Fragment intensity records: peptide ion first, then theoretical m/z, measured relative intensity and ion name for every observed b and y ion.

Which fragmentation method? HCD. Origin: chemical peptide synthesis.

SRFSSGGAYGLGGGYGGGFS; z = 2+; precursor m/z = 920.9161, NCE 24
244.14 = 0.085 "b2"
253.12 = 0.149 "y2"
310.14 = 0.043 "y3"
367.16 = 0.085 "y4"
391.21 = 0.064 "b3"
424.18 = 0.298 "y5"
478.24 = 0.128 "b4"
565.27 = 0.128 "b5"
587.25 = 0.170 "y6"
622.29 = 0.085 "b6"
627.80 = 0.064 "b14^2"
644.27 = 0.128 "y7"
679.32 = 0.106 "b7"
701.29 = 0.170 "y8"
709.33 = 0.085 "b15^2"
737.84 = 0.106 "b16^2"
750.35 = 0.404 "b8"
758.31 = 0.660 "y9"
766.35 = 0.149 "b17^2"
794.86 = 0.404 "b18^2"
868.39 = 0.404 "b19^2"
871.39 = 0.128 "y10"
913.42 = 0.745 "b9"
928.42 = 0.426 "y11"
970.44 = 0.213 "b10"
1083.52 = 1.000 "b11"
1091.48 = 0.213 "y12"
1140.54 = 0.298 "b12"
1162.52 = 0.043 "y13"
1197.56 = 0.192 "b13"
1219.54 = 0.021 "y14"
1254.59 = 0.192 "b14"
1276.56 = 0.043 "y15"
1363.59 = 0.043 "y16"
1417.65 = 0.383 "b15"
1474.67 = 0.128 "b16"
1531.69 = 0.064 "b17"
1588.71 = 0.106 "b18"
1597.69 = 0.021 "y18"

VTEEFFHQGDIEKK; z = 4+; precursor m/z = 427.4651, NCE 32
138.11 = 0.020 "y2^2"
147.11 = 0.720 "y1"
201.12 = 0.430 "b2"
259.17 = 0.160 "y4^2"
275.21 = 0.870 "y2"
316.68 = 0.020 "y5^2"
318.84 = 0.030 "y8^3"
345.20 = 0.030 "y6^2"
367.86 = 0.020 "y9^3"
404.25 = 0.260 "y3"
409.22 = 0.040 "y7^2"
416.88 = 0.060 "y10^3"
477.75 = 1.000 "y8^2"
517.33 = 0.340 "y4"
538.25 = 0.010 "b9^2"
551.29 = 0.570 "y9^2"
624.82 = 0.420 "y10^2"
632.36 = 0.090 "y5"
652.30 = 0.020 "b11^2"
689.38 = 0.620 "y6"
753.86 = 0.160 "y12^2"
817.44 = 0.330 "y7"
954.50 = 0.240 "y8"
1075.48 = 0.010 "b9"
1101.57 = 0.070 "y9"

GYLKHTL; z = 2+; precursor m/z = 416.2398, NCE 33
132.10 = 0.346 "y1"
221.09 = 0.500 "b2"
233.15 = 0.461 "y2"
300.17 = 0.115 "b5^2"
306.20 = 0.115 "y5^2"
350.69 = 0.115 "b6^2"
370.21 = 1.000 "y3"
387.73 = 0.115 "y6^2"
498.30 = 0.577 "y4"
599.33 = 0.154 "b5"
611.39 = 0.615 "y5"
700.38 = 0.154 "b6"

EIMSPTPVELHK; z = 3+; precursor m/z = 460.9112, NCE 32
147.11 = 0.100 "y1"
243.13 = 0.110 "b2"
284.17 = 0.200 "y2"
361.71 = 0.380 "y6^2"
374.17 = 0.020 "b3"
397.26 = 0.110 "y3"
412.24 = 0.090 "y7^2"
460.76 = 0.210 "y8^2"
504.28 = 0.110 "y9^2"
526.30 = 0.160 "y4"
625.37 = 0.120 "y5"
722.42 = 1.000 "y6"
823.47 = 0.120 "y7"
920.52 = 0.090 "y8"
1007.55 = 0.030 "y9"

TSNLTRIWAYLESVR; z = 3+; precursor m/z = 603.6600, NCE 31
175.12 = 0.060 "y1"
189.09 = 0.160 "b2"
274.19 = 0.010 "y2"
302.18 = 0.020 "y5^2"
303.13 = 0.050 "b3"
337.19 = 0.030 "b6^2"
361.22 = 0.120 "y3"
383.71 = 0.020 "y6^2"
393.73 = 0.010 "b7^2"
416.21 = 0.020 "b4"
486.77 = 0.030 "b8^2"
490.26 = 0.330 "y4"
522.29 = 0.070 "b9^2"
603.35 = 0.480 "y5"
603.82 = 0.060 "b10^2"
646.86 = 0.050 "y10^2"
673.36 = 0.050 "b6"
697.38 = 0.410 "y11^2"
753.92 = 0.350 "y12^2"
766.41 = 0.260 "y6"
786.45 = 0.100 "b7"
810.95 = 1.000 "y13^2"
837.45 = 0.230 "y7"
854.46 = 0.290 "y14^2"
972.53 = 0.030 "b8"
1023.53 = 0.060 "y8"
1043.56 = 0.130 "b9"
1136.61 = 0.020 "y9"
1206.63 = 0.060 "b10"

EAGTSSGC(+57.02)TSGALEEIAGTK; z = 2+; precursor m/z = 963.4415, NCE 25
147.11 = 0.080 "y1"
201.09 = 0.060 "b2"
248.16 = 0.070 "y2"
258.11 = 0.060 "b3"
305.18 = 0.490 "y3"
359.16 = 0.170 "b4"
376.22 = 0.680 "y4"
446.19 = 0.120 "b5"
489.30 = 0.290 "y5"
533.22 = 0.070 "b6"
590.24 = 0.060 "b7"
618.35 = 0.340 "y6"
668.82 = 0.020 "y13^2"
697.34 = 0.030 "y14^2"
740.85 = 0.090 "y15^2"
747.39 = 0.460 "y7"
750.27 = 0.110 "b8"
784.37 = 0.310 "y16^2"
834.89 = 0.240 "y17^2"
851.32 = 0.060 "b9"
860.47 = 0.440 "y8"
863.40 = 0.740 "y18^2"
898.92 = 0.120 "y19^2"
931.51 = 0.210 "y9"
938.35 = 0.090 "b10"
988.53 = 0.900 "y10"
1066.41 = 0.090 "b12"
1075.56 = 1.000 "y11"
1176.61 = 0.950 "y12"
1179.49 = 0.090 "b13"
1308.54 = 0.070 "b14"
1336.64 = 0.480 "y13"
1393.66 = 1.000 "y14"
1437.58 = 0.030 "b15"
1480.69 = 0.770 "y15"
1550.66 = 0.100 "b16"
1567.73 = 0.570 "y16"
1621.70 = 0.060 "b17"
1725.80 = 0.030 "y18"

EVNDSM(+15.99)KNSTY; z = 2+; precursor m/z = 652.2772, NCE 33
182.08 = 1.000 "y1"
229.12 = 0.360 "b2"
283.13 = 0.510 "y2"
343.16 = 0.060 "b3"
370.16 = 0.030 "y3"
458.19 = 0.050 "b4"
484.20 = 0.040 "y4"
511.22 = 0.080 "b9^2"
545.22 = 0.030 "b5"
612.30 = 0.300 "y5"
692.26 = 0.040 "b6"
759.33 = 0.150 "y6"
820.35 = 0.050 "b7"
846.37 = 0.300 "y7"
934.39 = 0.100 "b8"
961.39 = 0.200 "y8"
1021.43 = 0.110 "b9"
1075.44 = 0.340 "y9"
1122.47 = 0.030 "b10"

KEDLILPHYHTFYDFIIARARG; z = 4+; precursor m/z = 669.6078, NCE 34
215.14 = 0.030 "y6^3"
232.14 = 0.015 "y2"
258.14 = 0.136 "b2"
265.66 = 0.015 "y5^2"
303.18 = 0.045 "y3"
373.17 = 0.227 "b3"
378.75 = 0.030 "y7^2"
452.28 = 0.939 "y8^2"
459.28 = 0.015 "y4"
473.77 = 0.182 "b8^2"
486.26 = 0.106 "b4"
509.79 = 0.061 "y9^2"
522.94 = 0.212 "y13^3"
530.32 = 0.030 "y5"
555.30 = 0.045 "b9^2"
577.30 = 0.121 "y14^3"
591.32 = 0.106 "y10^2"
591.63 = 0.015 "b14^3"
599.34 = 0.167 "b5"
622.98 = 0.348 "y15^3"
623.83 = 0.030 "b10^2"
643.40 = 0.030 "y6"
655.34 = 1.000 "y16^3"
664.86 = 0.348 "y11^2"
674.36 = 0.015 "b11^2"
693.03 = 0.182 "y17^3"
712.42 = 0.212 "b6"
715.38 = 0.727 "y12^2"
730.73 = 0.061 "y18^3"
768.42 = 0.076 "y19^3"
783.91 = 0.803 "y13^2"
806.76 = 0.121 "y20^3"
809.48 = 0.091 "b7"
849.78 = 0.121 "y21^3"
865.44 = 0.575 "y14^2"
886.94 = 0.045 "b14^2"
903.55 = 0.136 "y8"
933.97 = 0.182 "y15^2"
946.54 = 0.061 "b8"
960.47 = 0.030 "b15^2"
982.50 = 0.848 "y16^2"
1039.04 = 0.121 "y17^2"
1095.58 = 0.030 "y18^2"
1109.60 = 0.045 "b9"